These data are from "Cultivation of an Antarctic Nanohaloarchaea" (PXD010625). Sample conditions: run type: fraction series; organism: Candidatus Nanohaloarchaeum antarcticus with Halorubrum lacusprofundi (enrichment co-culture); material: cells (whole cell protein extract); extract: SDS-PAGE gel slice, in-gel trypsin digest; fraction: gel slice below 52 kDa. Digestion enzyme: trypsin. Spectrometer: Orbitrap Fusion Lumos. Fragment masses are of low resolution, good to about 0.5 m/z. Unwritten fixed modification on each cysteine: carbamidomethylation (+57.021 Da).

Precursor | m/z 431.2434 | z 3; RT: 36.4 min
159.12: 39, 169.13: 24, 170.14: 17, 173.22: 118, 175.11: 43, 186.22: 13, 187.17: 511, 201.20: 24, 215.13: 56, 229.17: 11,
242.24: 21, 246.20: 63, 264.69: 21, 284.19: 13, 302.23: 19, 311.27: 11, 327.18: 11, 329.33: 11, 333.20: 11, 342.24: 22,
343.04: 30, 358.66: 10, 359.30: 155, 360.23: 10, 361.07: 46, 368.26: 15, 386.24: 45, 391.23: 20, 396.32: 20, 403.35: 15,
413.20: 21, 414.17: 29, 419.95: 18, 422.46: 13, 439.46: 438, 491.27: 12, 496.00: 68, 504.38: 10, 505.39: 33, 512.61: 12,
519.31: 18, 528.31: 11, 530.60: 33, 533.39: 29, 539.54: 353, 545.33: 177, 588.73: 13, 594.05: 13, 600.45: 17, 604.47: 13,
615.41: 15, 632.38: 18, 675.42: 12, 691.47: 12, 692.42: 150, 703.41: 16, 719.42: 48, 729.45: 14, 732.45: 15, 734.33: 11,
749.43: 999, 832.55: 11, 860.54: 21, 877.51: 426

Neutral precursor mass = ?
Applying (m/z − 1.00728) × 3 yields 1290.708 Da.

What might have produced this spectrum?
{"DVSLKGFWLAR": "firm"}

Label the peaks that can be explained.
* 175.11 = y1
* 246.20 = y2
* 359.30 = y3
* 545.33 = y4
* 692.42 = y5
* 749.43 = y6
* 877.51 = y7
* 439.46 = y7++
* 496.00 = y8++
* 539.54 = y9++
* 215.13 = b2
* 342.24 = y3-NH3
* 860.54 = y7-NH3
* 187.17 = a2
* 159.12 = immonium W
* 360.23 = y3 13C

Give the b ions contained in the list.
b2.